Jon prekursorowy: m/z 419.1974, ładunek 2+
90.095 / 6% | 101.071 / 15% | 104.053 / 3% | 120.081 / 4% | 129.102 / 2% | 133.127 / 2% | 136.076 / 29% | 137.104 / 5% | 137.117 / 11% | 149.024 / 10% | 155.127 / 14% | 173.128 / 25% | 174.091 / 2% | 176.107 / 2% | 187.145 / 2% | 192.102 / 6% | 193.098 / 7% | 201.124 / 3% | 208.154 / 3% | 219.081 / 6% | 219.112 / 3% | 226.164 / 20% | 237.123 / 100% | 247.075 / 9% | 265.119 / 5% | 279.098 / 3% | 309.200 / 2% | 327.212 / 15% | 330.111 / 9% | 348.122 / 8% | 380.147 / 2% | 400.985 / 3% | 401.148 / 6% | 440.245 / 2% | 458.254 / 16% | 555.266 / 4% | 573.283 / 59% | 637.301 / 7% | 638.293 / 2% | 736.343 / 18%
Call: TYDMTAK[Label:13C(6)15N(2)] 99%
Modifications: a heavy SILAC label on K7
Formula: C29[13C]6H56N6[15N]2O13S
Monoisotopic mass: 836.3830 Da
Precursor error: -3.2 ppm
Explained intensity: 75%
Bond coverage: 6 of 6
Protein: Intermembrane lipid transfer protein VPS13C (VPS13C, Q709C8)
Species: Homo sapiens
Neutral mass: 836.380 Da
Order not fixed by the main ion series: none
Assignments: {"M immonium": 104.053, "Y immonium": 136.076, "y(1)-H2O": 137.117, "y(1)": 155.127, "y(2)-H2O": 208.154, "int DM-CO": 219.081, "y(2)": 226.164, "a(2)": 237.123, "int DM": 247.075, "b(2)": 265.119, "int YD": 279.098, "y(3)-H2O": 309.200, "y(3)": 327.212, "int DMT-H2O": 330.111, "int DMT": 348.122, "b(3)": 380.147, "y(4)-H2O": 440.245, "y(4)": 458.254, "y(5)-H2O": 555.266, "y(5)": 573.283, "y(6)": 736.343}

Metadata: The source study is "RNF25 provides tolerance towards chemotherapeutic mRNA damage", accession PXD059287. Sample source (organism): Homo sapiens. SILAC HAP1 lysates (RIPA, 500 mM NaCl, sonication) pooled 1:1:1, acetone precipitated, trypsin digested; diGly antibody or TiO2 enrichment, SCX fractionation, StageTips; nanoLC C18 55 cm, DDA top15 HCD on Orbitrap. Sample details: strain: HAP1; material: cells; dose: 5 µM; time: 4 hours; extract: diGly (ubiquitin remnant) peptide enrichment. Proteolytic enzyme: trypsin. The instrument was Q Exactive Plus, and the fragmentation method was HCD.